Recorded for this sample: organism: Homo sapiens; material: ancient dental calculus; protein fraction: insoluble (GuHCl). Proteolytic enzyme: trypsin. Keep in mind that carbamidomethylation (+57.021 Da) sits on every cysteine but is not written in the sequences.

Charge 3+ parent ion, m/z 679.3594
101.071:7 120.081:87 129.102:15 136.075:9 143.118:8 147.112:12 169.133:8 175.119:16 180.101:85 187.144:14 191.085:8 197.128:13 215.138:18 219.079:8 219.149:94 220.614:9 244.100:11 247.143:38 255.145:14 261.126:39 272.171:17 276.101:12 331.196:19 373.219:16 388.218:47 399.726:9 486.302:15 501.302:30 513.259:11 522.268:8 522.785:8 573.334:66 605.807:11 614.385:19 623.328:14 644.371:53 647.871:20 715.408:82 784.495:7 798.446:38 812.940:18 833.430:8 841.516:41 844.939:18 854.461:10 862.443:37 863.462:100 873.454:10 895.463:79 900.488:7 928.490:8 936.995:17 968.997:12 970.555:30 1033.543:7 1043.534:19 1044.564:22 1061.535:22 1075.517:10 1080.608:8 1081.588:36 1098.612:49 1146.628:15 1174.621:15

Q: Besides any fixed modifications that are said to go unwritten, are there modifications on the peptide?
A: Yes, specifically oxidation on M12.

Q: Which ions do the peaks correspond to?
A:
| m/z | ion |
|---|---|
| 175.119 | y1 +R |
| 272.171 | y2 +P |
| 373.219 | y3 +T |
| 486.302 | y4 +L |
| 573.334 | y5 +S |
| 644.371 | y6 +A |
| 715.408 | y7 +A |
| 862.443 | y8 +M[+15.9949] |
| 844.939 | y16++ |
| 895.463 | y17++ +T |
| 968.997 | y18++ +F |
| 247.143 | b2 +VF |
| 873.454 | b8 |
| 1061.535 | b10 +TS |
| 1174.621 | b11 +I |
| 255.145 | y2-NH3 |
| 798.446 | y8-CH4SO |
| 812.940 | y16-CH4SO++ |
| 863.462 | y17-CH4SO++ |
| 936.995 | y18-CH4SO++ |
| 522.268 | b10-H2O++ |
| 219.149 | a2 |
| 1033.543 | a10 |
| 1146.628 | a11 |
| 187.144 | int(LT-CO) |
| 191.085 | int(M[+15.9949]A-CO) |
| 197.128 | int(LT-H2O) |
| 215.138 | int(LT) |
| 219.079 | int(M[+15.9949]A) |
| 261.126 | int(IM[+15.9949]) |
| 120.081 | immonium F |

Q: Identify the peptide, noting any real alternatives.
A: VFTGNRPTTSIM[+15.9949]AASLTPR
Est. probability: 99%

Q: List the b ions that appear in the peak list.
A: b2, b8, b10 and b11.

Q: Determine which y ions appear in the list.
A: y1, y2, y3, y4, y5, y6, y7, y8, y16, y17 and y18.

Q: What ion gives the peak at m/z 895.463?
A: The peak at m/z 895.463 is y17++: the last 17 residues (TGNRPTTSIMAASLTPR), charge 2+.